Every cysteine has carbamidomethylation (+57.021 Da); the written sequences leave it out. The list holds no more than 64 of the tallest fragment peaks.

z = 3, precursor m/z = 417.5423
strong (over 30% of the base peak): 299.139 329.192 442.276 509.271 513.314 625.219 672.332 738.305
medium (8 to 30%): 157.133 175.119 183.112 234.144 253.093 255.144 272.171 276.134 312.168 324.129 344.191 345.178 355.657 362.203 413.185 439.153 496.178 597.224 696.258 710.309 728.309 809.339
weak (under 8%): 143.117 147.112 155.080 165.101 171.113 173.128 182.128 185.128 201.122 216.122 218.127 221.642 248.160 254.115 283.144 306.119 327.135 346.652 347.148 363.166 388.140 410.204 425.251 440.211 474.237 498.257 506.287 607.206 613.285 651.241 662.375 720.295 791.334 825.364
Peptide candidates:
* GEHDGELAIGPR (confidence 0.99)
Calculated mass: 1249.6051 Da; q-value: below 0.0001; Measured neutral mass: 1249.605 Da; Residues the ladder does not order: G1-H3
What each peak is: 175.119 y1 | 272.171 y2 | 329.192 y3 | 165.101 y3 2+ | 442.276 y4 | 221.642 y4 2+ | 513.314 y5 | 324.129 b3 | 439.153 b4 | 496.178 b5 | 625.219 b6 | 738.305 b7 | 809.339 b8 | 255.144 y2-NH3 | 312.168 y3-NH3 | 425.251 y4-NH3 | 306.119 b3-H2O | 607.206 b6-H2O | 720.295 b7-H2O | 791.334 b8-H2O | 597.224 a6 | 710.309 a7 | 143.117 internal IG-CO | 155.080 internal GP | 157.133 internal LA-CO | 171.113 internal IG | 185.128 internal LA | 253.093 internal HD

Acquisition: Experimental condition: organism: Bdellovibrio bacteriovorus; material: cells; extract: whole cell extract; method: Q Exactive, HCD, 120 min gradient. Protease used: trypsin. Fragmentation mode: HCD.